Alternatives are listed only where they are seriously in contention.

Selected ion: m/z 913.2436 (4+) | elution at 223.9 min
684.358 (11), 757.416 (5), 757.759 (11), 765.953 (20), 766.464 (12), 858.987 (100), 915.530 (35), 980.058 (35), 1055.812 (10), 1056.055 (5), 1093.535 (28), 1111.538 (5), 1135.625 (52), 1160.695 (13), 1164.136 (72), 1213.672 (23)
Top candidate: LADGVEVGPWSIVGPDVEIGEGTVIGPHVVLKGPTR - 0.90
PTMs: none
Theoretical neutral mass: 3648.9515 Da
Matched intensity: 91%
Cleavages seen: 10 of 35
Protein match: Acyl-[acyl-carrier-protein]--UDP-N-acetylglucosamine O-acyltransferase (lpxA, Q88MG8)
Position in protein: 16-51
Organism: Pseudomonas putida
Order not fixed by the main ion series: L1-V7, G8-S11, P15-V17, G20-E21, G22-I25, G26-R36
Annotation:
y17²⁺ 858.987
y23²⁺ 1164.136
y22²⁺ 1135.625
y19²⁺ 980.058
y18²⁺ 915.530
b11-H2O 1093.535
y24²⁺ 1213.672
y15²⁺ 765.953
y11 1160.695
b7 684.358
b11 1111.538
y22³⁺ 757.416

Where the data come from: Source organism: Pseudomonas putida KT2440. The sample was digested using trypsin. Measured on LTQ Orbitrap XL.